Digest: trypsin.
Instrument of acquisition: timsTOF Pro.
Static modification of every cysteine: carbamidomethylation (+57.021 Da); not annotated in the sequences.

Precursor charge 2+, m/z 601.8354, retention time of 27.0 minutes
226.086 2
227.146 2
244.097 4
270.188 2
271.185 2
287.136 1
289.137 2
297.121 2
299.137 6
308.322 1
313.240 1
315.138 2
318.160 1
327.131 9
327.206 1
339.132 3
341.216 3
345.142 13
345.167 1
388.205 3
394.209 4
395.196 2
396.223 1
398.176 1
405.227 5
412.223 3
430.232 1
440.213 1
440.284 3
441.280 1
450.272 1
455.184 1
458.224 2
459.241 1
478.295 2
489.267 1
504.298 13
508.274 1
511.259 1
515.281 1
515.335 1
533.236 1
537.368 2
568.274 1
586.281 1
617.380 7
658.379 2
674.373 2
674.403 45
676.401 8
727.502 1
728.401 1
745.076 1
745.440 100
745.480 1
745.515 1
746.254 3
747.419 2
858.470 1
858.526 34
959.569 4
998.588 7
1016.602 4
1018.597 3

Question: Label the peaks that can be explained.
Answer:
- 226.086: b3-H2O
- 244.097: b3
- 289.137: y2-NH3
- 327.131: b4-H2O
- 345.142: b4
- 388.205: y3-NH3
- 405.227: y3
- 430.232: a5
- 440.213: b5-H2O
- 458.224: b5
- 504.298: y4
- 511.259: b6-H2O
- 568.274: b7-H2O
- 586.281: b7
- 617.380: y5
- 674.403: y6
- 745.440: y7
- 858.526: y8
- 959.569: y9
- 998.588: y10-H2O
- 1016.602: y10

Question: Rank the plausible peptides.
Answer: DAGTIAGLVVMR
Certainty: very strong
Competing matches: none in contention

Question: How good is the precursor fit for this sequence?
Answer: The calculated value is m/z 601.8317, and the resulting error is +6.1 ppm.

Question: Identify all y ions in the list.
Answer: y3, y4, y5, y6, y7, y8, y9 and y10.

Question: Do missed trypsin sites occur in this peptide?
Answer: Zero missed sites.

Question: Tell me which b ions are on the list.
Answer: b3, b4, b5 and b7.